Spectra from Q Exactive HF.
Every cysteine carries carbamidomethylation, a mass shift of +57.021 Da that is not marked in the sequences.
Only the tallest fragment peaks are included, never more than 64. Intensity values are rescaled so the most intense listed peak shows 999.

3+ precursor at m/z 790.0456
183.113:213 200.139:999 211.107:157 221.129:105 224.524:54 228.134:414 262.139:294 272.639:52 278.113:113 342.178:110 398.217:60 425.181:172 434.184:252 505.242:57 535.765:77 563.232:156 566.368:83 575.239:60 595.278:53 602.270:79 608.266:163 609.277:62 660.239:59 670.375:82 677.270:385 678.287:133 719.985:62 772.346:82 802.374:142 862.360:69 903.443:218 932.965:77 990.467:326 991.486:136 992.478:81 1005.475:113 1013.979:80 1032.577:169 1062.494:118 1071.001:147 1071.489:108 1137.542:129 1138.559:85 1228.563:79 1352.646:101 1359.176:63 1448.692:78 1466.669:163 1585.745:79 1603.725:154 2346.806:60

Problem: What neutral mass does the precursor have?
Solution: Result 2367.115 Da; calc: (m/z − 1.00728) × 3.

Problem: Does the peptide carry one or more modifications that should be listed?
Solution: Yes, specifically deamidation on N18.

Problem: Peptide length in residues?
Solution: Residues: 20.

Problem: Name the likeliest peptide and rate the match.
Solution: NLNYFIHNTNFSILNEGN[Deamidated]DK
Reliability: near certain, 99%

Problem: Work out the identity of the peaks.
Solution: 200.139 [a2], 211.107 [b2-17], 228.134 [b2], 262.139 [y2], 278.113 [int(NY)], 342.178 [b3], 398.217 [int(FIH)], 425.181 [int(NYF)], 434.184 [y4], 505.242 [b4], 563.232 [y5], 660.239 [y6-17], 677.270 [y6], 772.346 [y7-18], 802.374 [y14^2], 903.443 [y8], 990.467 [y9], 991.486 [y9 isotope], 992.478 [y9 2nd isotope], 1005.475 [y17-17^2], 1013.979 [y17^2], 1062.494 [y18-17^2], 1071.001 [y18^2], 1071.489 [y18^2 isotope], 1137.542 [y10], 1138.559 [y10 isotope], 1352.646 [y12], 1466.669 [y13], 1585.745 [y14-18], 1603.725 [y14]